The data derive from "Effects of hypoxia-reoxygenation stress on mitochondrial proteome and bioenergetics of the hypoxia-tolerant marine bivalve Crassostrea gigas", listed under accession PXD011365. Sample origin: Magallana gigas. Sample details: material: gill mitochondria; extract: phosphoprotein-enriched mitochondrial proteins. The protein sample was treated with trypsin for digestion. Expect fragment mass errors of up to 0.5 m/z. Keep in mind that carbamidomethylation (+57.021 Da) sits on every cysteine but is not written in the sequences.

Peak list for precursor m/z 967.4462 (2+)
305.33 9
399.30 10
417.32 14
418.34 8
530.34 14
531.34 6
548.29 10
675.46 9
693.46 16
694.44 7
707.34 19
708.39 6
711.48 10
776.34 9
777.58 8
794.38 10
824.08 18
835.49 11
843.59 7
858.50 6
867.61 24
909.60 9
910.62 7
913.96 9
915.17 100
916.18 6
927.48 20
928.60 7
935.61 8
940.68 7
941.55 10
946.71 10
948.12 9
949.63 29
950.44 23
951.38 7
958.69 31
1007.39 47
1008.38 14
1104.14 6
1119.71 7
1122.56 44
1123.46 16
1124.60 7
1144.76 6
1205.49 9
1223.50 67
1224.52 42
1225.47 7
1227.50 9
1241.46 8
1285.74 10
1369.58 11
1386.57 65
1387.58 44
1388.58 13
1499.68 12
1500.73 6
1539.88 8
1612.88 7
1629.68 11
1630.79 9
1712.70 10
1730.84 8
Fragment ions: 305.33 y3 | 707.34 y6 | 835.49 y7 | 950.44 y8 | 1007.39 y9 | 1122.56 y10 | 1223.50 y11 | 1386.57 y12 | 1499.68 y13 | 824.08 y14^2 | 867.61 y15^2 | 548.29 b5 | 711.48 b6 | 927.48 b8 | 1227.50 b11 | 1629.68 b14 | 1730.84 b15 | 1205.49 y11-H2O | 858.50 y15-H2O^2 | 915.17 y16-H2O^2 | 417.32 b4-H2O | 530.34 b5-H2O | 693.46 b6-H2O | 794.38 b7-H2O | 1712.70 b15-H2O | 1369.58 b12-H2O or y12-NH3 | 958.69 p-H2O^2 | 531.34 b5-H2O 13C | 694.44 b6-H2O 13C | 708.39 y6 13C | 928.60 b8 13C | 951.38 y8 13C | 1008.38 y9 13C | 1123.46 y10 13C | 1224.52 y11 13C | 1500.73 y13 13C | 1630.79 b14 13C
Top hit: SLSFLYTDGDQCELTGK
P(correct): 99%
Also possible: none in contention
Mods: only the fixed ones
Formula: C83H128N20O31S
Theoretical neutral mass: 1932.8775 Da
Mass error: +0.2 ppm
Cleavages seen: 12 of 16
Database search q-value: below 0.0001
Neutral mass: 1932.878 Da
Stretches of unproven order: S1-L2, C12-L14, G16-K17